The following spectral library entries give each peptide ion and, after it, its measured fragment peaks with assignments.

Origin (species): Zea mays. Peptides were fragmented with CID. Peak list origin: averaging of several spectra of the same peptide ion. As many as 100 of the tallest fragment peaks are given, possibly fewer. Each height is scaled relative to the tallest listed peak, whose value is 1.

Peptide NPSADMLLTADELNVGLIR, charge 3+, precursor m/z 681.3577
458.302 : 0.46 y4
463.218 : 0.14
485.193 : 0.14 b5
557.372 : 0.35 y5
574.291 : 0.10
615.275 : 0.12 int PSADML
616.229 : 0.33 b6
671.409 : 1.00 y6
711.309 : 0.06 b7-H2O
728.357 : 0.13
729.314 : 0.63 b7
784.494 : 0.48 y7
798.872 : 0.22
842.397 : 0.45 b8
879.398 : 0.29
879.898 : 0.35
913.535 : 0.26 y8
921.937 : 0.19
925.430 : 0.17 b9-H2O
943.440 : 0.09 b9
1011.537 : 0.11 y9-NH3
1028.559 : 0.34 y9
1099.594 : 0.20 y10
1129.506 : 0.12 b11
ID confidence: 0.99

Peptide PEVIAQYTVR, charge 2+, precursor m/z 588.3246
199.104 : 0.07 a2
216.095 : 0.02
227.099 : 0.21 b2
274.184 : 0.02 y2
298.172 : 0.02 a3
326.166 : 0.35 b3
342.198 : 0.01 int EVI
358.204 : 0.01 y3-NH3
363.161 : 0.02 int AQY
375.230 : 0.05 y3
397.202 : 0.02
411.219 : 0.01
411.254 : 0.06 a4
439.249 : 0.10 b4
452.243 : 0.02
464.207 : 0.01 int AQYT
482.289 : 0.03 a5
510.285 : 0.05 b5
521.264 : 0.02 y4-NH3
527.307 : 0.01
538.291 : 0.16 y4
545.266 : 0.01
567.271 : 0.06
579.311 : 0.04 prec-H2O++
579.810 : 0.05 prec-H2O++ isotope
638.342 : 0.03 b6
648.336 : 0.02 y5-H2O
649.325 : 0.04 y5-NH3
658.348 : 0.01
666.347 : 0.36 y5
693.359 : 0.01
719.372 : 0.01 y6-H2O
720.359 : 0.04 y6-NH3
737.385 : 1.00 y6
761.390 : 0.04
801.406 : 0.01 b7
806.443 : 0.01
813.403 : 0.07
833.442 : 0.04 y7-NH3
850.467 : 0.82 y7
884.437 : 0.01 b8-H2O
902.449 : 0.01 b8
931.522 : 0.01 y8-H2O
932.509 : 0.02 y8-NH3
949.534 : 0.66 y8
960.475 : 0.08
977.463 : 0.02
1060.566 : 0.03 y9-H2O
1078.576 : 0.30 y9
1088.565 : 0.01
ID confidence: 0.99

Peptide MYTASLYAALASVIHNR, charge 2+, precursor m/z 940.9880
267.111 : 0.19 a2
396.149 : 0.39 b3
426.214 : 0.26 y3
449.179 : 0.17 b4-H2O
467.190 : 0.15 b4
518.261 : 0.16
536.207 : 0.30 b5-H2O
539.299 : 0.42 y4
554.221 : 0.16 b5
555.221 : 0.24
560.246 : 0.12
584.334 : 0.15
621.297 : 0.07
631.279 : 0.36
633.281 : 0.10
639.307 : 0.20 a6
649.293 : 0.33 b6-H2O
667.307 : 0.38 b6
699.274 : 0.06
699.327 : 0.10
725.398 : 0.73 y6
793.927 : 0.16 y15++
794.427 : 0.21 y15++ isotope
796.431 : 1.00 y7
802.361 : 0.08
813.350 : 0.09
875.959 : 0.13
885.391 : 0.10
901.404 : 0.16 b8
909.513 : 0.76 y8
932.467 : 0.20 prec-NH3++
943.548 : 0.15
954.419 : 0.09 b9-H2O
955.438 : 0.11
972.435 : 0.19 b9
980.553 : 0.91 y9
1051.588 : 0.97 y10
1085.517 : 0.10 b10
1156.577 : 0.08 b11
1214.654 : 0.47 y11
1327.737 : 0.14 y12
ID confidence: 0.99

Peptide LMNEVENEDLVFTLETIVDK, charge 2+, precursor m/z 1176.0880
183.145 : 0.03
282.167 : 0.02
312.216 : 0.05
314.195 : 0.03
359.188 : 0.02 b3
361.212 : 0.04 y3
381.233 : 0.02
387.202 : 0.02
409.272 : 0.04
456.233 : 0.02
474.172 : 0.03
477.224 : 0.03
488.221 : 0.04 b4
494.254 : 0.02
494.325 : 0.09
496.332 : 0.02
501.227 : 0.03
502.290 : 0.10
522.359 : 0.06
528.241 : 0.03
532.317 : 0.03
547.279 : 0.02
557.182 : 0.02
558.277 : 0.03
575.344 : 0.04 y5
587.272 : 0.09 b5
593.387 : 0.21
615.377 : 0.04
645.272 : 0.02
658.877 : 0.02
671.290 : 0.02
672.390 : 0.03
684.302 : 0.04
685.322 : 0.03
704.368 : 0.13 y6
706.371 : 0.03
708.422 : 0.06
716.318 : 0.04 b6
716.422 : 0.09
717.414 : 0.08
765.440 : 0.04
797.334 : 0.02
817.473 : 0.03 y7
825.393 : 0.02
829.504 : 0.04
830.361 : 0.03 b7
830.517 : 0.06
836.339 : 0.02
844.470 : 0.03
851.343 : 0.02
866.484 : 0.05
867.483 : 0.05
911.400 : 0.03
915.450 : 0.08
916.440 : 0.02
918.499 : 0.08 y8
929.443 : 0.02
942.376 : 0.03 b8-NH3
959.408 : 0.06 b8
959.498 : 0.02
967.396 : 0.02
981.007 : 0.03
995.529 : 0.02
996.534 : 0.03
997.534 : 0.03
999.602 : 0.04
1008.924 : 0.03
1012.520 : 0.03
1020.523 : 1.00
1039.449 : 0.03
1040.543 : 0.02
1054.508 : 0.03
1055.538 : 0.02
1061.045 : 0.05
1063.107 : 0.02
1065.567 : 0.11 y9
1067.551 : 0.02
1070.059 : 0.10
1075.424 : 0.03
1119.520 : 0.03 y19++
1135.412 : 0.03
1155.515 : 0.03
1165.635 : 0.05
1167.135 : 0.10
1167.220 : 0.05
1167.554 : 0.07 prec-NH3++
1168.618 : 0.04
1169.057 : 0.07
1169.388 : 0.04
1171.489 : 0.03
1178.563 : 0.05
1184.532 : 0.03
1187.506 : 0.04 b10
1189.535 : 0.05
1270.565 : 0.02
1300.141 : 0.02
1356.749 : 0.03
1357.728 : 0.04
1434.666 : 0.02
1521.791 : 0.02 y13
ID confidence: 0.99